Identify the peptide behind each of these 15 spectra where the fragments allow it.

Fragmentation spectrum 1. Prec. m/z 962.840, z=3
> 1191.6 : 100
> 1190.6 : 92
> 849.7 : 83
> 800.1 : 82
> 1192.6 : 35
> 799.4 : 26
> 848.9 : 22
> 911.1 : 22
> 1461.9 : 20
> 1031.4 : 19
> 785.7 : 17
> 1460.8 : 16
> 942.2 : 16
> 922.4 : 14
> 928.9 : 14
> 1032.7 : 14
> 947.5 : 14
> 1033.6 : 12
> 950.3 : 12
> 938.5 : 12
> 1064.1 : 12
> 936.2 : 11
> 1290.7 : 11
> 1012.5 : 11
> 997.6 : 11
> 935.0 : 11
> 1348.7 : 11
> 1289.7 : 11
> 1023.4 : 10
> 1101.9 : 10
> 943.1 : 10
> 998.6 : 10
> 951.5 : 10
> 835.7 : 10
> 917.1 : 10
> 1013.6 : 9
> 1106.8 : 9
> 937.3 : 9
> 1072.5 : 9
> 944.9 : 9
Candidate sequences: {"[TMT6plex]-LSFVGELGWELHVPQASC[Carbamidomethyl]LPVYR": "60%"}
Labelled peaks: {"y10": 1190.6, "b12(2+)": 799.4, "b13(2+) or y22(3+)": 848.9, "b11": 1460.8, "b8": 1032.7, "y11": 1289.7}

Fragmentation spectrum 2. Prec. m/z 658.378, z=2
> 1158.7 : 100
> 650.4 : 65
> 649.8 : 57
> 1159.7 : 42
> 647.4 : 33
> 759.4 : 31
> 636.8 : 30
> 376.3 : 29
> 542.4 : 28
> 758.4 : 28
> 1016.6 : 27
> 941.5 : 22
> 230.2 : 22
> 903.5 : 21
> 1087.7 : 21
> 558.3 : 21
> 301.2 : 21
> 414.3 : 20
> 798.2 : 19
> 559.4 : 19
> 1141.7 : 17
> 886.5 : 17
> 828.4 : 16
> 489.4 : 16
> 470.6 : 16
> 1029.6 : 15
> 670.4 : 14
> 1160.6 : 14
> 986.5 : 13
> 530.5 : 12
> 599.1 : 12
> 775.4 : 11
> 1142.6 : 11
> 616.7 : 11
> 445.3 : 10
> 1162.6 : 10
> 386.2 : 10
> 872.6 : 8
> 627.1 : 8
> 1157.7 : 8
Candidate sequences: {"[TMT6plex]-TNLPSNTALR": "90%"}
Modifications: a TMT 6/10/11-plex tag on the N-terminus; Bonds covered: 3 of 9; Organism: Rattus norvegicus
Labelled peaks: {"precursor-18(2+)": 649.8, "y7": 758.4, "b3": 558.3, "b9": 1141.7, "a3": 530.5, "b9 iso1": 1142.6, "b2": 445.3, "a4": 627.1}

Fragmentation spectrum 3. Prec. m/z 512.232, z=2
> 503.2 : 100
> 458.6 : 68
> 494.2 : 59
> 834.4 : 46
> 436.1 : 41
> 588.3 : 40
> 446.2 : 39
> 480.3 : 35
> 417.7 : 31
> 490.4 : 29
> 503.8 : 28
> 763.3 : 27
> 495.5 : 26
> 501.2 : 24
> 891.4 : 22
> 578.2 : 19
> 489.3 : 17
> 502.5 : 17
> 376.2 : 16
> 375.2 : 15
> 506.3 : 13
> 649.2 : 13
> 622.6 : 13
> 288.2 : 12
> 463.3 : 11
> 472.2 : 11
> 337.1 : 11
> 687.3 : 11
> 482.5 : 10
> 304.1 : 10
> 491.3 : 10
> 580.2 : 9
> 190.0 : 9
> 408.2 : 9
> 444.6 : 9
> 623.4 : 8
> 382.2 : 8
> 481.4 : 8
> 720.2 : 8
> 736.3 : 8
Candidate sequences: {"[Acetyl]-M[Oxidation]M[Oxidation]VAAAAER": "99%"}
Modifications: acetylation on the N-terminus, oxidation on M1 and oxidation on M2; Bonds covered: 6 of 8; Organism: Rattus norvegicus
Labelled peaks: {"precursor-18(2+)": 503.2, "y8": 834.4, "b3": 436.1, "y6": 588.3, "y4": 446.2, "y8(2+)": 417.7, "b5": 578.2, "y3": 375.2, "b6": 649.2, "b2": 337.1, "y7": 687.3, "y2": 304.1, "b1": 190.0, "a3": 408.2, "b7": 720.2}

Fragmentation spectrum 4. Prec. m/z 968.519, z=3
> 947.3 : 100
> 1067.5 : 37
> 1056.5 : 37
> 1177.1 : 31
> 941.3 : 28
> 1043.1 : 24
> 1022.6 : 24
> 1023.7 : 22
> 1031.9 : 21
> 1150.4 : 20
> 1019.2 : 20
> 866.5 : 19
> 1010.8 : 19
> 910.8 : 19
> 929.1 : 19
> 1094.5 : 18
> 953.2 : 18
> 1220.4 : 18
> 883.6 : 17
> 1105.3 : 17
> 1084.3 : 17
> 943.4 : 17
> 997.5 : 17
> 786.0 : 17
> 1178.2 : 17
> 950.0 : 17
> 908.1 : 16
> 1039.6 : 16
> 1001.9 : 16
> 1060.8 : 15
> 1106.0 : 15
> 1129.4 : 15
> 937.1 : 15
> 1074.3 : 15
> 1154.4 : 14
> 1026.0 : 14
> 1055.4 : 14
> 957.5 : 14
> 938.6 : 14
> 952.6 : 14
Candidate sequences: {"[TMT6plex]-GLTLSWIGDGNNILHSIM[Oxidation]MSAAK[TMT6plex]": "60%", "[TMT6plex]-GLTLSWIGDGNNILHSIMM[Oxidation]SAAK[TMT6plex]": "30%"}
These differ only in where the modification sits.
Organism: Rattus norvegicus
Labelled peaks, taking the likeliest candidate: {"b19(2+)": 1150.4, "y6": 883.6, "b13(2+)": 786.0, "b8-18": 1039.6, "y16(2+)": 952.6}

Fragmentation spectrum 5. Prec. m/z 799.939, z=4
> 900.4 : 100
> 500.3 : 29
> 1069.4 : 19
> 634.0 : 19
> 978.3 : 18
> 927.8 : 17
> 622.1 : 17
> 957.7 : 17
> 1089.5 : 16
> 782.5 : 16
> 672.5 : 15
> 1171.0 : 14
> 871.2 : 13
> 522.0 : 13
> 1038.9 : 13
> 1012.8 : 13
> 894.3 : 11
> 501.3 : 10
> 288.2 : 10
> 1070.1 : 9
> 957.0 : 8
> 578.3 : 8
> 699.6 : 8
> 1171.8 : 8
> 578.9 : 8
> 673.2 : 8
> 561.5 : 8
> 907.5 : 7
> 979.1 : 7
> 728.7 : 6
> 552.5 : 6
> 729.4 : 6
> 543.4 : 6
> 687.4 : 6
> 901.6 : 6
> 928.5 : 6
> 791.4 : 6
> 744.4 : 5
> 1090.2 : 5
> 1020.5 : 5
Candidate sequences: {"[TMT6plex]-ALQSDYITYIDDLLTSINAK[TMT6plex]PDLR": "99%"}
Modifications: a TMT 6/10/11-plex tag on the N-terminus and a TMT 6/10/11-plex tag on K20; Bonds covered: 15 of 23; Organism: Rattus norvegicus
Labelled peaks: {"y14(2+)": 900.4, "y4": 500.3, "b17-18(2+)": 1069.4, "b15(2+)": 978.3, "b14(2+)": 927.8, "y9(2+)": 622.1, "y17(2+)": 1089.5, "y10(2+)": 672.5, "b19(2+)": 1171.0, "b13(2+)": 871.2, "y7(2+)": 522.0, "y16(2+)": 1038.9, "b16-18(2+)": 1012.8, "y4 iso1": 501.3, "y2": 288.2, "y15(2+)": 957.0, "y8(2+)": 578.3, "b6": 907.5, "y6": 928.5, "b5": 744.4, "b7": 1020.5}

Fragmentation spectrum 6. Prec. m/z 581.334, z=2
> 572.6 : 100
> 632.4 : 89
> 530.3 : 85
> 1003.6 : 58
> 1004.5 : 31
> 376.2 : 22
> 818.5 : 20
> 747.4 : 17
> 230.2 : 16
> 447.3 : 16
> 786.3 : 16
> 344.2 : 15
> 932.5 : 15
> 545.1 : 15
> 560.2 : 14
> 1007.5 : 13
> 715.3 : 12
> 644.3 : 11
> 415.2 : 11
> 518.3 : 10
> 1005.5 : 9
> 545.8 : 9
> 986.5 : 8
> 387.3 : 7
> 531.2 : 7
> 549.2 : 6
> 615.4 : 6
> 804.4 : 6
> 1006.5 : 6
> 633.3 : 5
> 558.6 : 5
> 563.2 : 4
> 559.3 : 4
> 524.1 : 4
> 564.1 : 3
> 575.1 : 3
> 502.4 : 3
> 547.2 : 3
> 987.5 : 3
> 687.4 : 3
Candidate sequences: {"[TMT6plex]-NADNAAK[TMT6plex]": "99%"}
Modifications: a TMT 6/10/11-plex tag on the N-terminus and a TMT 6/10/11-plex tag on K7; Bonds covered: 6 of 6
Labelled peaks: {"precursor-18(2+)": 572.6, "y4": 632.4, "b3": 530.3, "y1": 376.2, "y6": 818.5, "y5": 747.4, "y2": 447.3, "b6": 786.3, "b1": 344.2, "b5": 715.3, "b4": 644.3, "b2": 415.2, "y3": 518.3, "a2": 387.3, "b3 iso1": 531.2, "y4-17": 615.4, "y4 iso1": 633.3, "a5": 687.4}

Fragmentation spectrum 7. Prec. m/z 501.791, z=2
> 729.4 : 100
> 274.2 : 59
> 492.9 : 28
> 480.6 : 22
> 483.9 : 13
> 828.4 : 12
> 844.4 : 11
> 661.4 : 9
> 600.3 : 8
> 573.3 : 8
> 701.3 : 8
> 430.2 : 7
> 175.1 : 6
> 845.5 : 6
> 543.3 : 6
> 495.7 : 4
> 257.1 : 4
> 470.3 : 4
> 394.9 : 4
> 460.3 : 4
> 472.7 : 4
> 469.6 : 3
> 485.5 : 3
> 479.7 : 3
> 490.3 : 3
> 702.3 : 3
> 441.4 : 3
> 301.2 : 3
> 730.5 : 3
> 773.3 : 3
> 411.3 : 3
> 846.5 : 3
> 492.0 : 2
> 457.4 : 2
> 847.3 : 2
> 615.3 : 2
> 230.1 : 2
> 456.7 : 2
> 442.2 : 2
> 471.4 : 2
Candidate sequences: {"[TMT6plex]-AELGEVR": "99%"}
Modifications: a TMT 6/10/11-plex tag on the N-terminus; Bonds covered: 6 of 6; Organism: Rattus norvegicus
Labelled peaks: {"b5": 729.4, "y2": 274.2, "precursor-18(2+)": 492.9, "b6": 828.4, "b4": 600.3, "y5": 573.3, "b2": 430.2, "y1": 175.1, "b3": 543.3, "y2-17": 257.1, "y4": 460.3, "b1": 301.2, "b5 iso1": 730.5}

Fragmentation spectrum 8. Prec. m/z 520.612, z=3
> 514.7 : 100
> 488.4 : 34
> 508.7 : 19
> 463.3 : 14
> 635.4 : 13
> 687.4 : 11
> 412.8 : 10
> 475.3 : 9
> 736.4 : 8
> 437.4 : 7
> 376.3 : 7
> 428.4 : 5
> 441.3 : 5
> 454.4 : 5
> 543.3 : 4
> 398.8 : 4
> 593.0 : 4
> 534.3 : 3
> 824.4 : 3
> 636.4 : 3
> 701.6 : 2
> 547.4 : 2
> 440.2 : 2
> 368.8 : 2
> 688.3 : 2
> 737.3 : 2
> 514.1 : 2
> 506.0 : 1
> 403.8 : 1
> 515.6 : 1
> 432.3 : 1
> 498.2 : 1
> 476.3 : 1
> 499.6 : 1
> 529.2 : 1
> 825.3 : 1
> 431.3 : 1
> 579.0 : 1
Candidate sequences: {"[TMT6plex]-SASPDHTC[Carbamidomethyl]VK[TMT6plex]": "99%"}
Modifications: a TMT 6/10/11-plex tag on the N-terminus, carbamidomethylation on C8 and a TMT 6/10/11-plex tag on K10; Bonds covered: 4 of 9
Labelled peaks: {"precursor-18(3+)": 514.7, "b7(2+)": 463.3, "y3": 635.4, "b5": 687.4, "b6(2+)": 412.8, "y2 or b3": 475.3, "y4": 736.4, "y5(2+)": 437.4, "y1": 376.3, "y5-18(2+)": 428.4, "b7-18(2+)": 454.4, "b9(2+)": 593.0, "b6": 824.4, "y3 iso1": 636.4, "b5 iso1": 688.3, "y4 iso1": 737.3, "b6 iso1": 825.3}

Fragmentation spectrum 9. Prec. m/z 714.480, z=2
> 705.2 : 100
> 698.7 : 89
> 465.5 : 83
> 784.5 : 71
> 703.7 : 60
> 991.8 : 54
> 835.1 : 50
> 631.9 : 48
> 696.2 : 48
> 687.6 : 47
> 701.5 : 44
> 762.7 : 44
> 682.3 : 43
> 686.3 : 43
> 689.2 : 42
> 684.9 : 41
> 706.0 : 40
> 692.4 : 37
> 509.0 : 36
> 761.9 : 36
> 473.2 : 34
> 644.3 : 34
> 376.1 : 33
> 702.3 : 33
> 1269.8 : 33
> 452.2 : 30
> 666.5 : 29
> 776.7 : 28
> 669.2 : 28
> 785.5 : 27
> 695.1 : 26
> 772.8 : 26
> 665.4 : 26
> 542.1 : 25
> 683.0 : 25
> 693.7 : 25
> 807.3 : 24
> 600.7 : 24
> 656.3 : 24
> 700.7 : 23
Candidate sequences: {"[TMT6plex]-LTSLPIVVK[TMT6plex]": "45%", "[TMT6plex]-LK[TMT6plex]PTGPK[TMT6plex]": "5%"}
Another sequence also explains some of the peaks.
Labelled peaks, taking the likeliest candidate: {"precursor-18(2+)": 705.2, "y5": 784.5, "y4": 687.6, "b4": 644.3, "y1": 376.1, "y5 iso1": 785.5}

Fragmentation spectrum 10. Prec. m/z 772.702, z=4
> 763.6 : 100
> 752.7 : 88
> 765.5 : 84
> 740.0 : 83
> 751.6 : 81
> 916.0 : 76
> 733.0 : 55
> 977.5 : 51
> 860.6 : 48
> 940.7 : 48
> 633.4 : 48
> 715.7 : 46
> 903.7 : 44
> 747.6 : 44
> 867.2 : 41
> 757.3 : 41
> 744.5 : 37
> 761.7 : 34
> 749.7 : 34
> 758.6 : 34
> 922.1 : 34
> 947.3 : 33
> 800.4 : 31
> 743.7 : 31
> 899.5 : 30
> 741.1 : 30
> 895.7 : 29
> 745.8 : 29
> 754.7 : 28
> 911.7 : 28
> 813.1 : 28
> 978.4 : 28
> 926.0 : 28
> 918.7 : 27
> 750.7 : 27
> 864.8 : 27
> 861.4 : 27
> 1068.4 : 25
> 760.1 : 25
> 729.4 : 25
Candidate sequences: {"[TMT6plex]-LVAQGSPPLK[TMT6plex]EWQSLAGPHGSK[TMT6plex]L": "60%"}
Labelled peaks: {"y4": 633.4, "b13(2+)": 947.3}

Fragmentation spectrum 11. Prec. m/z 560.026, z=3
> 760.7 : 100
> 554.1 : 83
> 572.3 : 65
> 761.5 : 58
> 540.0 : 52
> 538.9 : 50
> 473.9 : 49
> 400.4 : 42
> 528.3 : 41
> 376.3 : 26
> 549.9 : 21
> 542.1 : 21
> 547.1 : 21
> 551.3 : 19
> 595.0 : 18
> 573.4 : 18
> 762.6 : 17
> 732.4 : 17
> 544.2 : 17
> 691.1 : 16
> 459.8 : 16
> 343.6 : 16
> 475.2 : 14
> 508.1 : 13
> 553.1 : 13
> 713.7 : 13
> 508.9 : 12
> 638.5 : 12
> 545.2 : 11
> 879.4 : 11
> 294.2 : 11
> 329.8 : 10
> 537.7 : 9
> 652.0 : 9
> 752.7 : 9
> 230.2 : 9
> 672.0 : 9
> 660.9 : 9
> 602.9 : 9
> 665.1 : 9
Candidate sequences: {"[TMT6plex]-K[TMT6plex]VLFC[Carbamidomethyl]PVK[TMT6plex]": "99%"}
Modifications: a TMT 6/10/11-plex tag on the N-terminus, a TMT 6/10/11-plex tag on K1, carbamidomethylation on C5 and a TMT 6/10/11-plex tag on K8; Bonds covered: 7 of 7
Labelled peaks: {"y3": 572.3, "b4(2+)": 473.9, "b3(2+)": 400.4, "y1": 376.3, "y3 iso1": 573.4, "y4": 732.4, "b2(2+)": 343.6, "y2": 475.2, "y5": 879.4, "b1(2+)": 294.2, "b7(2+)": 652.0}

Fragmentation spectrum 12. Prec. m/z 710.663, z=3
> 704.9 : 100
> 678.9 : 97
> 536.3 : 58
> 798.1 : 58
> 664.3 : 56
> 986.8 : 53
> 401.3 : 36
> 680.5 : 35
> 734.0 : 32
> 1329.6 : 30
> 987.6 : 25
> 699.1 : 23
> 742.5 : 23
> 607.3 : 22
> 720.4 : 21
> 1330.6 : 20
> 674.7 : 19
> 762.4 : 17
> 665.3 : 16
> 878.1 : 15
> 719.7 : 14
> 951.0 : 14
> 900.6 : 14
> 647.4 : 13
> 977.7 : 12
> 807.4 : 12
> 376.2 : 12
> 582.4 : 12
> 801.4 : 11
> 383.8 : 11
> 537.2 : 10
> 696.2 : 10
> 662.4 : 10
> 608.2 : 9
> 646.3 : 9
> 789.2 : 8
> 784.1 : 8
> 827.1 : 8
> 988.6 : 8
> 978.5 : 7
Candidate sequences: {"[TMT6plex]-TFEISC[Carbamidomethyl]C[Carbamidomethyl]SDHQC[Carbamidomethyl]K[TMT6plex]": "99%"}
Modifications: a TMT 6/10/11-plex tag on the N-terminus, carbamidomethylation on C6, carbamidomethylation on C7, carbamidomethylation on C12 and a TMT 6/10/11-plex tag on K13; Bonds covered: 10 of 12; Organism: Rattus norvegicus
Labelled peaks: {"precursor-18(3+)": 704.9, "y2": 536.3, "b11(2+)": 798.1, "y3": 664.3, "y4(2+)": 401.3, "b10(2+)": 734.0, "b9": 1329.6, "b3": 607.3, "b4": 720.4, "b9 iso1": 1330.6, "y10(2+)": 762.4, "b12(2+)": 878.1, "y12(2+)": 900.6, "y3-17": 647.4, "b5": 807.4, "y1": 376.2, "y7(2+)": 582.4, "y4": 801.4, "y2 iso1": 537.2, "y8(2+)": 662.4, "b3 iso1": 608.2, "y3-18": 646.3, "y11(2+)": 827.1}

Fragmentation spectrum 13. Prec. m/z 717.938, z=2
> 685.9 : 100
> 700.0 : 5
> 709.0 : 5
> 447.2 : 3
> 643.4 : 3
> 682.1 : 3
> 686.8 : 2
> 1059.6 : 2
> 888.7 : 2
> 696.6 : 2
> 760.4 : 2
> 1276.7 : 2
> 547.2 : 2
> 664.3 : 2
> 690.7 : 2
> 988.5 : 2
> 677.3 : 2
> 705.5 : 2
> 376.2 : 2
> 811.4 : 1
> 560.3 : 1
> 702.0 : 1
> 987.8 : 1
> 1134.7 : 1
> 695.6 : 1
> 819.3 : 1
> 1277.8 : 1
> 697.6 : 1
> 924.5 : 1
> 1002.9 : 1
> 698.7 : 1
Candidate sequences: {"[TMT6plex]-AM[Oxidation]VQSLLAK[TMT6plex]": "90%"}
Modifications: a TMT 6/10/11-plex tag on the N-terminus, oxidation on M2 and a TMT 6/10/11-plex tag on K9; Bonds covered: 2 of 8; Organism: Rattus norvegicus
Labelled peaks: {"precursor-18(2+)": 709.0, "y2": 447.2, "b8": 1059.6}

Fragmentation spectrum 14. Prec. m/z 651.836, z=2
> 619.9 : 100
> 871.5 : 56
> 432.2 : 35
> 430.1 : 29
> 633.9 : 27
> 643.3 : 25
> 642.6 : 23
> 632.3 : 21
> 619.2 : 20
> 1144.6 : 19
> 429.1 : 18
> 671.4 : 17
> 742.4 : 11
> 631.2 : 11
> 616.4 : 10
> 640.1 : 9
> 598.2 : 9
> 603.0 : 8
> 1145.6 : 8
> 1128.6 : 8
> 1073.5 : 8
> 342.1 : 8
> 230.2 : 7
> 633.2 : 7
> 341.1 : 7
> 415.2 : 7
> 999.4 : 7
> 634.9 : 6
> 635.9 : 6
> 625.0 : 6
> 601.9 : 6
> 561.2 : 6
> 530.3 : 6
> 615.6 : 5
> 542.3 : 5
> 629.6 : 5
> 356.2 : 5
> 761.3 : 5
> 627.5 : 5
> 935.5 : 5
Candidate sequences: {"[TMT6plex]-AQLEAEPC[Carbamidomethyl]R": "99%"}
Modifications: a TMT 6/10/11-plex tag on the N-terminus and carbamidomethylation on C8; Bonds covered: 5 of 8
Labelled peaks: {"b6": 871.5, "y3": 432.2, "precursor-18(2+)": 642.6, "y5": 632.3, "b4": 671.4, "b5": 742.4, "b8": 1128.6, "y5 iso1": 633.2, "y3-17": 415.2, "y4": 561.2, "b3": 542.3, "y6": 761.3}

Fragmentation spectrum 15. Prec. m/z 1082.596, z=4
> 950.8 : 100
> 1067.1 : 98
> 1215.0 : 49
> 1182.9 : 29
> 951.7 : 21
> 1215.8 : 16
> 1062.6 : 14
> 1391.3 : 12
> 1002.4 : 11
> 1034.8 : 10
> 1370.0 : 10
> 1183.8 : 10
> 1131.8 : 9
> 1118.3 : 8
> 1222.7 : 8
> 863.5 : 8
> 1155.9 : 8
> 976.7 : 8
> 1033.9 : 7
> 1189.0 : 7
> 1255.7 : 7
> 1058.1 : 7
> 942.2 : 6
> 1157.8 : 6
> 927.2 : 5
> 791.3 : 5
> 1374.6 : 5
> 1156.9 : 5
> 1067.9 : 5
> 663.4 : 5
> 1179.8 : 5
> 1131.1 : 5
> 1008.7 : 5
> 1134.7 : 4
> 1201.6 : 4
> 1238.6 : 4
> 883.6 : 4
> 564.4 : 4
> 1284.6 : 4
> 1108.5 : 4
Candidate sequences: {"[TMT6plex]-GTM[Oxidation]LGK[TMT6plex]IEFEGQSVDFVDPNK[TMT6plex]QNLIAEVSTK[TMT6plex]": "99%"}
Modifications: a TMT 6/10/11-plex tag on the N-terminus, oxidation on M3, a TMT 6/10/11-plex tag on K6, a TMT 6/10/11-plex tag on K21 and a TMT 6/10/11-plex tag on K31; Bonds covered: 10 of 30; Organism: Rattus norvegicus
Labelled peaks: {"y13(2+)": 950.8, "b18(2+)": 1215.0, "b6": 1062.6, "b24(3+)": 1118.3, "y6": 863.5, "b13(2+)": 927.2, "y21(2+)": 1374.6, "y4": 663.4, "y16(2+)": 1131.1, "b12(2+)": 883.6, "y3": 564.4}

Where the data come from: Sample organism: Rattus norvegicus. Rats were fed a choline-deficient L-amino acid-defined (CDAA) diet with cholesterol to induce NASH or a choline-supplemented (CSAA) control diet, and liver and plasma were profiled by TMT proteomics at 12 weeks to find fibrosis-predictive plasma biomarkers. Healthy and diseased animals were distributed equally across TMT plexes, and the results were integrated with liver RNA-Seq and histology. The sample: strain: Han Wistar (RjHan:WI); time: 12 weeks on diet; diet: CDAA and CSAA animals mixed in one TMT plex. Digested with trypsin. Acquisition details: instrument Orbitrap Fusion Lumos, fragmentation CID. Fragments were measured at unit resolution, so match them within 0.5 m/z.